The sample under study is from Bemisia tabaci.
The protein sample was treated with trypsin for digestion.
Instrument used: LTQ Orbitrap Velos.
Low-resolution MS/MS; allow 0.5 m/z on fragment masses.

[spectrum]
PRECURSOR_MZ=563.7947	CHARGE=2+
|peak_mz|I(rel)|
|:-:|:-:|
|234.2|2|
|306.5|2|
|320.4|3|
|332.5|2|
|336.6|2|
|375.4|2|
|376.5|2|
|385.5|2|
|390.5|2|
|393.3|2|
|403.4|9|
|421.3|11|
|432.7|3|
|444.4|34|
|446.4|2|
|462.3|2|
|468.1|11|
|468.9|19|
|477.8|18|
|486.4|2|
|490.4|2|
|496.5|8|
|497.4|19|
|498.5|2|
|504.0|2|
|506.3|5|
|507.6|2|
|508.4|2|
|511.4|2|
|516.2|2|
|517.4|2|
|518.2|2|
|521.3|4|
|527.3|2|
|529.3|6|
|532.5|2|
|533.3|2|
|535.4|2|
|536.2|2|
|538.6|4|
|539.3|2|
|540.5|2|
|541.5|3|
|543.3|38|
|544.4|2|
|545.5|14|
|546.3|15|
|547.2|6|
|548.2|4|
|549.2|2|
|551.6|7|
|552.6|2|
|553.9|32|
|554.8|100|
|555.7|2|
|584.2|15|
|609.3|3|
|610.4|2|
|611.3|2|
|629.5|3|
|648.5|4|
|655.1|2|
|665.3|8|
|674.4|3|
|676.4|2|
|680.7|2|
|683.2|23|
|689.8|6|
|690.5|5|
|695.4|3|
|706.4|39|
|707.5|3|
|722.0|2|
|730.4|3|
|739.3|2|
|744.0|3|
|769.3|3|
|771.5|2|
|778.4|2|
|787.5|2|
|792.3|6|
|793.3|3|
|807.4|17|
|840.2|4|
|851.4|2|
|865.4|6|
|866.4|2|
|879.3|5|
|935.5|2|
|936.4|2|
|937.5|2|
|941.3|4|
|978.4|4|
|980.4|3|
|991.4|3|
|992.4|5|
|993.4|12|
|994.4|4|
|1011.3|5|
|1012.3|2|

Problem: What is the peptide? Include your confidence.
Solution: GDFTYVPVTK
Probability: 99%
Also possible: none

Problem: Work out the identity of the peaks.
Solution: 554.8 = precursor-H2O²⁺; 706.4 = y6; 543.3 = y5; 444.4 = y4; 683.2 = b6; 468.9 = y8-H2O²⁺; 477.8 = y8²⁺; 807.4 = y7; 584.2 = b5; 421.3 = b4; 665.3 = b6-H2O; 707.5 = y6 isotope; 980.4 = b9; 544.4 = y5 isotope; 936.4 = y8-H2O; 851.4 = a8

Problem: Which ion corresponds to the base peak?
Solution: m/z 554.8 represents precursor-H2O²⁺, namely the whole peptide after loss of water.